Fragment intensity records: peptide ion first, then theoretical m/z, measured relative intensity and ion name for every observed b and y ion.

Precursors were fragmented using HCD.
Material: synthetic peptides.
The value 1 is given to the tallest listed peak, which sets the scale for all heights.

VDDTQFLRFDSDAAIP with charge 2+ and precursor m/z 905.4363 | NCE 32
215.10 ... 0.14 "b2"
330.13 ... 0.22 "b3"
431.18 ... 0.21 "b4"
559.24 ... 0.16 "b5"
706.30 ... 0.15 "b6"
720.33 ... 0.11 "b12++"
791.36 ... 0.01 "b14++"
819.39 ... 0.05 "b7"
991.48 ... 1.00 "y9"
1104.57 ... 0.71 "y10"
1251.64 ... 0.60 "y11"
1379.70 ... 0.10 "y12"
1480.74 ... 0.02 "y13"
1595.77 ... 0.01 "y14"

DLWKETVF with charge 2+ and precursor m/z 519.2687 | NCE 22
166.09 ... 1.00 "y1"
229.12 ... 0.21 "b2"
265.15 ... 0.05 "y2"
387.20 ... 0.04 "b6++"
405.21 ... 0.07 "y6++"
415.20 ... 0.04 "b3"
436.73 ... 0.03 "b7++"
461.76 ... 0.01 "y7++"
623.34 ... 0.11 "y5"
672.34 ... 0.02 "b5"
773.38 ... 0.18 "b6"
809.42 ... 0.34 "y6"
872.45 ... 0.39 "b7"

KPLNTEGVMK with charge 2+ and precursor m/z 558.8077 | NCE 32
147.11 ... 0.46 "y1"
226.15 ... 0.13 "b2"
278.15 ... 0.38 "y2"
339.24 ... 0.05 "b3"
434.24 ... 0.15 "y4"
485.75 ... 0.02 "b9++"
494.76 ... 0.56 "y9++"
563.29 ... 0.03 "y5"
664.33 ... 0.12 "y6"
683.37 ... 0.09 "b6"
740.39 ... 0.14 "b7"
778.38 ... 0.31 "y7"
839.46 ... 0.42 "b8"
891.46 ... 0.38 "y8"
970.50 ... 0.22 "b9"
988.51 ... 1.00 "y9"

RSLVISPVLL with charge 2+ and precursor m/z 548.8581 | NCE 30
132.10 ... 0.06 "y1"
245.19 ... 0.32 "y2"
328.71 ... 0.04 "b6++"
377.23 ... 0.10 "b7++"
426.77 ... 0.04 "b8++"
441.31 ... 0.05 "y4"
456.29 ... 0.03 "b4"
528.34 ... 0.02 "y5"
569.38 ... 0.10 "b5"
656.41 ... 0.26 "b6"
852.53 ... 1.00 "b8"
965.61 ... 0.14 "b9"

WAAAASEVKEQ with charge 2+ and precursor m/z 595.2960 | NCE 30
147.08 ... 0.48 "y1"
258.12 ... 1.00 "b2"
276.12 ... 0.09 "y2"
329.16 ... 0.85 "b3"
400.20 ... 0.29 "b4"
404.21 ... 0.49 "y3"
471.24 ... 0.13 "b5"
503.28 ... 0.33 "y4"
632.33 ... 0.17 "y5"
687.31 ... 0.04 "b7"
719.36 ... 0.59 "y6"
790.39 ... 0.56 "y7"
861.43 ... 0.51 "y8"
914.47 ... 0.06 "b9"
932.47 ... 0.92 "y9"
1003.51 ... 0.29 "y10"
1043.52 ... 0.08 "b10"

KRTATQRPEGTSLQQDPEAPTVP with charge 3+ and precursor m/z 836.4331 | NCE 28
116.07 ... 0.27 "y1"
215.14 ... 0.06 "y2"
413.24 ... 0.10 "y4"
713.89 ... 0.06 "b13++"
777.92 ... 0.10 "b14++"
841.95 ... 0.12 "b15++"
899.46 ... 1.00 "b16++"
947.99 ... 0.02 "b17++"
1012.51 ... 0.25 "b18++"
1026.01 ... 0.02 "y19++"
1048.03 ... 0.60 "b19++"
1147.08 ... 0.10 "b21++"
1196.61 ... 0.09 "b22++"

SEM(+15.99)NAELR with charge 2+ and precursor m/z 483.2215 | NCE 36
175.12 ... 0.60 "y1"
217.08 ... 0.47 "b2"
288.20 ... 0.87 "y2"
364.12 ... 0.08 "b3"
417.25 ... 0.54 "y3"
488.28 ... 0.52 "y4"
602.33 ... 1.00 "y5"
749.36 ... 0.34 "y6"

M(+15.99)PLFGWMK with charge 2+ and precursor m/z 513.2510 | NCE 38
147.11 ... 0.80 "y1"
245.10 ... 0.21 "b2"
278.15 ... 0.73 "y2"
358.18 ... 0.17 "b3"
439.73 ... 0.22 "y7++"
464.23 ... 0.17 "y3"
521.25 ... 0.61 "y4"
562.27 ... 0.04 "b5"
668.32 ... 1.00 "y5"
781.41 ... 0.38 "y6"
878.46 ... 0.36 "y7"

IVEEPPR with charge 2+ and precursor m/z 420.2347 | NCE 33
175.12 ... 0.40 "y1"
213.16 ... 0.16 "b2"
272.17 ... 0.05 "y2"
342.20 ... 0.02 "b3"
369.22 ... 0.80 "y3"
498.27 ... 0.25 "y4"
627.31 ... 1.00 "y5"
726.38 ... 0.38 "y6"

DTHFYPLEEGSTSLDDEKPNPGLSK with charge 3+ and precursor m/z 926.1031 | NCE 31
147.11 ... 0.08 "y1"
234.14 ... 0.30 "y2"
347.23 ... 0.04 "y3"
354.14 ... 1.00 "b3"
356.70 ... 0.02 "y7++"
381.17 ... 0.03 "b6++"
404.25 ... 0.04 "y4"
420.75 ... 0.05 "y8++"
437.71 ... 0.02 "b7++"
485.27 ... 0.03 "y9++"
501.21 ... 0.95 "b4"
501.30 ... 0.67 "y5"
542.79 ... 0.07 "y10++"
566.75 ... 0.04 "b9++"
595.26 ... 0.09 "b10++"
600.30 ... 0.04 "y11++"
615.35 ... 0.10 "y6"
638.78 ... 0.04 "b11++"
656.84 ... 0.05 "y12++"
664.27 ... 0.62 "b5"
689.30 ... 0.02 "b12++"
700.36 ... 0.09 "y13++"
712.40 ... 0.85 "y7"
750.88 ... 0.04 "y14++"
761.33 ... 0.03 "b6"
794.40 ... 0.04 "y15++"
822.91 ... 0.08 "y16++"
840.49 ... 0.18 "y8"
874.41 ... 0.13 "b7"
887.43 ... 0.10 "y17++"
951.95 ... 0.08 "y18++"
969.54 ... 0.17 "y9"
1003.45 ... 0.17 "b8"
1008.49 ... 0.07 "y19++"
1057.02 ... 0.80 "y20++"
1084.56 ... 0.19 "y10"
1132.49 ... 0.09 "b9"
1138.55 ... 0.35 "y21++"
1189.52 ... 0.08 "b10"
1199.59 ... 0.33 "y11"
1212.08 ... 0.07 "y22++"
1276.55 ... 0.05 "b11"
1312.67 ... 0.13 "y12"
1399.71 ... 0.17 "y13"
1464.63 ... 0.03 "b13"
1500.75 ... 0.08 "y14"
1587.79 ... 0.03 "y15"
1644.81 ... 0.09 "y16"
1773.85 ... 0.06 "y17"
1807.77 ... 0.03 "b16"
1902.89 ... 0.02 "y18"

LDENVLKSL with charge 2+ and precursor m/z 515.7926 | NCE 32
132.10 ... 0.48 "y1"
219.13 ... 0.57 "y2"
229.12 ... 0.80 "b2"
347.23 ... 1.00 "y3"
358.16 ... 0.20 "b3"
460.31 ... 0.62 "y4"
472.20 ... 0.19 "b4"
559.38 ... 0.16 "y5"
571.27 ... 0.38 "b5"
673.42 ... 0.32 "y6"
684.36 ... 0.10 "b6"
802.47 ... 0.47 "y7"
899.48 ... 0.13 "b8"
917.49 ... 0.73 "y8"